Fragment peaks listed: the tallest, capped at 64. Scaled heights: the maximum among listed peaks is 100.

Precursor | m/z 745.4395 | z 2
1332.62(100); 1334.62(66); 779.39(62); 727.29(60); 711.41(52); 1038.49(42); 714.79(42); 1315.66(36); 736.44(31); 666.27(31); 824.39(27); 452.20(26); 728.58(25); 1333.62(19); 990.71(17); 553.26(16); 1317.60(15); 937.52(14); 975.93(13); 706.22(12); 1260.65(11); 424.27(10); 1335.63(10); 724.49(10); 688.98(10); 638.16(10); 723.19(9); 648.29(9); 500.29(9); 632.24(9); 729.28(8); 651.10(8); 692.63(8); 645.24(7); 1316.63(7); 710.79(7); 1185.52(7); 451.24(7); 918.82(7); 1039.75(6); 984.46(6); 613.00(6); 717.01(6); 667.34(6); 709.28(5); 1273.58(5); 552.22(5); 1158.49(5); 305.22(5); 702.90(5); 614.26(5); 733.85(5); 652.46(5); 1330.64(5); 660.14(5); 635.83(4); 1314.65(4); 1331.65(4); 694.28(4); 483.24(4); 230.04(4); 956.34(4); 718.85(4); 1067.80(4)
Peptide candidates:
* (+304.21)-FTIIPNPLDR [0.99]
Elemental formula: C63[13C]7H113N15[15N]2O18 | Mass error: +1.3 ppm | Matched intensity: 41% | Bonds covered: 7 of 9 | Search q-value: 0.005 | Source protein: Sarcoplasmic reticulum histidine-rich calcium-binding protein (HRC, P23327) | Residues: 584-593 | Protein's organism: Homo sapiens | Observed mass: 1488.864 Da
Labelled peaks:
y4 500.29
y5 614.26
y6 711.41
y7 824.39
y8 937.52
y9 1038.49
b1 452.20
b2 553.26
b3 666.27
b4 779.39
b6 990.71
b9 1315.66
y4-17 483.24
y6-17 694.28
b3-18 648.29
a1 424.27
precursor-18^2 736.44
b3 isotope 667.34
b9 isotope 1316.63

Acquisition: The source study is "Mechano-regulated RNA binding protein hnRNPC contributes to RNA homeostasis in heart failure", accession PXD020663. Organism of origin: Homo sapiens. The protease here was trypsin. Spectra were recorded on Orbitrap Fusion Lumos using CID fragmentation. Fragment masses are of low resolution, good to about 0.5 m/z.